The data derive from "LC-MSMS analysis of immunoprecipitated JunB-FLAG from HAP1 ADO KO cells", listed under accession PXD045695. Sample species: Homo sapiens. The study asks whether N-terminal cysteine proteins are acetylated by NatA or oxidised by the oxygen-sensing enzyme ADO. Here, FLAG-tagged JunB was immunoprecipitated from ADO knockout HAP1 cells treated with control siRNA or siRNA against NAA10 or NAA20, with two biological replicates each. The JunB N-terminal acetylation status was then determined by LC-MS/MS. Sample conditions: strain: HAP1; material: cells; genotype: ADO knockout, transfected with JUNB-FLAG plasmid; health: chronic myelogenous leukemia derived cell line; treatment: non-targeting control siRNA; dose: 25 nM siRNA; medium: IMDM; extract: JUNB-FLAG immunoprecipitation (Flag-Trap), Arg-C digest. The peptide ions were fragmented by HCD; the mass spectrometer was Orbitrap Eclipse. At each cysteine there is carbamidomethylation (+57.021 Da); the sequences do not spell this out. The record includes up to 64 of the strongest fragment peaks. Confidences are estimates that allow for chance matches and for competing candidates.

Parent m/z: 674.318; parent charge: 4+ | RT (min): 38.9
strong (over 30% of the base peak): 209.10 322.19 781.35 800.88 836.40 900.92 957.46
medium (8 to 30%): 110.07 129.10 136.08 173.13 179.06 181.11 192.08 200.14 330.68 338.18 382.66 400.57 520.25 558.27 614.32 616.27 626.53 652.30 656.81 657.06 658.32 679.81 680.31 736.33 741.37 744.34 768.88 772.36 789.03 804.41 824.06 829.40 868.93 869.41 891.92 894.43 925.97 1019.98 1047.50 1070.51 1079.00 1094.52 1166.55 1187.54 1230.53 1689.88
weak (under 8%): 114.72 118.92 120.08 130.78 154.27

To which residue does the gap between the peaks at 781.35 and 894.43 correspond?
The two peaks differ by 113.08; this matches leucine or isoleucine (L/I), residue mass 113.08.

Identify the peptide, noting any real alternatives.
AHLSENELEALEKNDMEQM(+15.99)KYR
Conf.: high, 95%
Alternative assignments: AHLSENELEALEKNDM(+15.99)EQMKYR - very low, 5%
The peaks do not settle the modification site.

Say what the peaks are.
immonium H 110.07, immonium Y 136.08, a2 181.11, b2 209.10, b3 322.19, y2 338.18, b7-NH3^2+ 382.66, b5-H2O 520.25, b6 652.30, prec-CH4SO^4+ 658.32, y10^2+ 679.81, y10^2+ isotope 680.31, y5 741.37, y11^2+ 744.34, y12-CH4SO^2+ 768.88, b7 781.35, y12^2+ 800.88, y13^2+ 836.40, y14-H2O^2+ 891.92, b8 894.43, y14^2+ 900.92, y15^2+ 957.46, y17^2+ 1079.00, b10 1094.52, y9 1230.53

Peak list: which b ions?
b2, b3, b6, b7, b8 and b10.

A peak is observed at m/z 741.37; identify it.
The peak at m/z 741.37 comes from y5, that is, the last 5 residues (QMKYR), charge 1+.

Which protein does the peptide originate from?
RNA-binding protein 10 (RBM10, P98175), residues 794 to 815.